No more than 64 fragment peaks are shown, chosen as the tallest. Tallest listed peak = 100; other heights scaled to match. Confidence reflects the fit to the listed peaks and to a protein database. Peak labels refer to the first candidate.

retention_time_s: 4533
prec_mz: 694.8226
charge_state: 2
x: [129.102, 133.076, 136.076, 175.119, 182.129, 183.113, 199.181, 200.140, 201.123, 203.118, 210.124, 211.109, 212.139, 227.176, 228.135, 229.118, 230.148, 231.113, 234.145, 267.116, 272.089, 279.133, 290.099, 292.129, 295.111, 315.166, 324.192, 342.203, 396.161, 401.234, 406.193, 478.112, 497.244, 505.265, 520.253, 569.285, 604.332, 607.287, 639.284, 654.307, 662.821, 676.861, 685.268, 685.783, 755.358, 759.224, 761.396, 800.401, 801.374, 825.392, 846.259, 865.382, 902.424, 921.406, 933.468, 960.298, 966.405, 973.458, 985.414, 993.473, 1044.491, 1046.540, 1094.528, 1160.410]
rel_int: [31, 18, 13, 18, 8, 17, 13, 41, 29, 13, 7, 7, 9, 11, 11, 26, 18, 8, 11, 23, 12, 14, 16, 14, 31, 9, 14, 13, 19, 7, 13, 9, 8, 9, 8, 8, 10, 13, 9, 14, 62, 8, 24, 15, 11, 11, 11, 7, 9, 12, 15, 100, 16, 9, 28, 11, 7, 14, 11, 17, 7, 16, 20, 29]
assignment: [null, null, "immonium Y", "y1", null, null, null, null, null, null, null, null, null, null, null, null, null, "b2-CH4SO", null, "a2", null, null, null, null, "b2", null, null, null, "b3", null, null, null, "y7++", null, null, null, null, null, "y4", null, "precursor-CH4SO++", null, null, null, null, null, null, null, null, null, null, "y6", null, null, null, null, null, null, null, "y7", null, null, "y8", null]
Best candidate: M[Oxidation]FTKPEYWDR, 0.99
Mods: oxidation on M1
Formula: C64H89N15O18S
Calculated mass: 1387.6231 Da
Share of listed intensity explained: 31%
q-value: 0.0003
From protein: Cell division control protein 73 (CDC73, Q06697)
Residues: 301-310
Residues whose order the peaks leave open: M1-F2, P5-E6, Y7-D9
Probably co-isolated: EVLLSNQVVGDSK/2 at m/z 694.38, with b2 (229.118), y2 (234.145), b3 (342.203), y4 (406.193), y5 (505.265), y6 (604.332), y9 (933.468)

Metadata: Taxon: Saccharomyces cerevisiae. Conditions of this sample: treatment: anti-FLAG pull-down (bait Xrn1-FLAG); extract: SDS-PAGE in-gel tryptic digest. The peptides result from digestion with trypsin. Which instrument and fragmentation? Q Exactive and HCD.